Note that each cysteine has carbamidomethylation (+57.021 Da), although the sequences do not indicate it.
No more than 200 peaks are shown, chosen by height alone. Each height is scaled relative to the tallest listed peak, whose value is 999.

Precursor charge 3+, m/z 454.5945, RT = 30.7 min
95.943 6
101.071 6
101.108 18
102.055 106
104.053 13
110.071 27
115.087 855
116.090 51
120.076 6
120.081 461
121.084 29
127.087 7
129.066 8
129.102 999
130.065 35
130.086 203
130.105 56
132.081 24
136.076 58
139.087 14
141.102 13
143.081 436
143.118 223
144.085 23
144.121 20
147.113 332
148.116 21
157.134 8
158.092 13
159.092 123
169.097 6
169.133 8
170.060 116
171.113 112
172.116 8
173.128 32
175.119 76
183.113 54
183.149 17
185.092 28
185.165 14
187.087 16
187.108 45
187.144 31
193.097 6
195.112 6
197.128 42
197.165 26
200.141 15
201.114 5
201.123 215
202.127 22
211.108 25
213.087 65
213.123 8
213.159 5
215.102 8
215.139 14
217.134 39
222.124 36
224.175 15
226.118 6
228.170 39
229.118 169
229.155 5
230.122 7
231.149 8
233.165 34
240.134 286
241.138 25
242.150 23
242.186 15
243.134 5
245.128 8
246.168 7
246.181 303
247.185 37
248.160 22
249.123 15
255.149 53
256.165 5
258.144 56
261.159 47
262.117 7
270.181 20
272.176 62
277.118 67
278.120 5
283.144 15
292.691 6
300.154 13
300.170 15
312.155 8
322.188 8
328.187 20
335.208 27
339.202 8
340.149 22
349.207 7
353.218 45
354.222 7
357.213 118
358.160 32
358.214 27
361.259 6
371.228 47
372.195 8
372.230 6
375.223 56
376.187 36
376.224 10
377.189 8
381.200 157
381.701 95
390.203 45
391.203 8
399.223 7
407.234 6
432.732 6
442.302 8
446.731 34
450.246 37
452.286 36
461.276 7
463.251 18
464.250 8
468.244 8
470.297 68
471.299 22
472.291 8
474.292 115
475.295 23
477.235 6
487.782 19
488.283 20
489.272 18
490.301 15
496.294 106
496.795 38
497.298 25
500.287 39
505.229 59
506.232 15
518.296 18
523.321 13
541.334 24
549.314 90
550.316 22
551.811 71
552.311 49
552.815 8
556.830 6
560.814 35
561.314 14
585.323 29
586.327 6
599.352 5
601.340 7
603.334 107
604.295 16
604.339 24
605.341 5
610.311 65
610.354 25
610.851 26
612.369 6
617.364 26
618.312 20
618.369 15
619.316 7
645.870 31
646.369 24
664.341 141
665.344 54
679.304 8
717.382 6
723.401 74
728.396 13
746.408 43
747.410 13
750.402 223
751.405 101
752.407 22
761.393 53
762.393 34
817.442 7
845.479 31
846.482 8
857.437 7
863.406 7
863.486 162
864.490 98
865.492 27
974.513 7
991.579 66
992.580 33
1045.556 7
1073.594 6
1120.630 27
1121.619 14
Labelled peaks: 147.113 y1 +K | 246.181 y2 +V | 375.223 y3 +E | 474.292 y4 +V | 603.334 y5 +E | 750.402 y6 +F | 863.486 y7 +L | 991.579 y8 +K | 496.294 y8 2+ | 1120.630 y9 +E | 560.814 y9 2+ | 610.354 y10 2+ +V | 407.234 y10 3+ | 645.870 y11 2+ +A | 143.081 b2 +AA | 242.150 b3 +V | 612.369 b6 +EKL | 129.102 y1-H2O | 130.086 y1-NH3 | 228.170 y2-H2O | 229.155 y2-NH3 | 357.213 y3-H2O | 585.323 y5-H2O | 845.479 y7-H2O | 487.782 y8-NH3 2+ | 551.811 y9-H2O 2+ | 601.340 y10-H2O 2+ | 115.087 a2 | 143.118 int. AV-CO | 171.113 int. AV | 201.123 int. VE-CO | 211.108 int. VE-H2O | 229.118 int. VE | 233.165 int. LF-CO | 240.134 int. EK-H2O | 242.186 int. KL | 249.123 int. FE-CO | 258.144 int. EK | 261.159 int. LF | 277.118 int. FE | 300.154 int. AVE | 328.187 int. VEV | 340.149 int. EVE-H2O | 353.218 int. EKL-H2O | 358.160 int. EVE | 371.228 int. EKL | 376.187 int. FEV | 390.203 int. LFE | 470.297 int. VEKL | 489.272 int. LFEV | 505.229 int. FEVE | 518.296 int. EKLF | 101.108 immonium K | 102.055 immonium E | 120.081 immonium F | 116.090 a2 isotope | 121.084 immonium F isotope | 130.105 y1-H2O isotope | 144.085 b2 isotope | 144.121 int. AV-CO isotope | 148.116 y1 isotope | 172.116 int. AV isotope | 202.127 int. VE-CO isotope | 230.122 int. VE isotope | 241.138 int. EK-H2O isotope | 247.185 y2 isotope | 278.120 int. FE isotope | 354.222 int. EKL-H2O isotope | 358.214 y3-H2O isotope | 372.230 int. EKL isotope | 376.224 y3 isotope | 377.189 int. FEV isotope | 391.203 int. LFE isotope | 471.299 int. VEKL isotope | 475.295 y4 isotope | 488.283 y8-NH3 2+ isotope | 496.795 y8 2+ isotope | 497.298 y8 2+ 2nd isotope | 506.232 int. FEVE isotope | 552.311 y9-H2O 2+ isotope | 552.815 y9-H2O 2+ 2nd isotope | 561.314 y9 2+ isotope | 586.327 y5-H2O isotope | 604.339 y5 isotope | 605.341 y5 2nd isotope | 610.851 y10 2+ isotope | 646.369 y11 2+ isotope | 751.405 y6 isotope | 752.407 y6 2nd isotope | 846.482 y7-H2O isotope | 864.490 y7 isotope | 865.492 y7 2nd isotope | 992.580 y8 isotope
Proposed peptide: AAVEKLFEVEVK (confident, 99%)
PTMs: none | Molecular formula: C63H104N14O19 | Monoisotopic mass: 1360.7602 Da | Precursor mass error: +1.1 ppm | Explained intensity: 74% | Bond coverage: 11 of 11 | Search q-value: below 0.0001 | Protein: Large ribosomal subunit protein uL23 (rplW, B6EPS7) | Protein positions: 45-56 | Protein's organism: Aliivibrio salmonicida | Measured neutral mass: 1360.762 Da

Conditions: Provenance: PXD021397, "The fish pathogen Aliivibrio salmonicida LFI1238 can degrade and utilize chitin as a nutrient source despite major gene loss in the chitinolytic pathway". Sample species: Aliivibrio salmonicida LFI1238. Cleaved with trypsin. Fragment spectra were generated by HCD and measured on Q Exactive.